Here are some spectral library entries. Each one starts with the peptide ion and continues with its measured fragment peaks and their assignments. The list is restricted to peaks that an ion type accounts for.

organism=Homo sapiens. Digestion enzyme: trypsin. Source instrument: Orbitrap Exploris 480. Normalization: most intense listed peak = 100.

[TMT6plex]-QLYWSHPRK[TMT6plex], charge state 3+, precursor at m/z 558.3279
136.075 17 "imm Y"
159.091 22 "imm W"
230.170 100 "whole tag"
330.233 14 "a1"
358.228 36 "b1"
376.275 29 "y1"
471.312 30 "b2"
612.403 70 "y3-NH3"
634.376 46 "b3"
820.454 16 "b4"
907.484 22 "b5"
1039.599 16 "y6"
1202.662 20 "y7"
Estimated probability: 0.99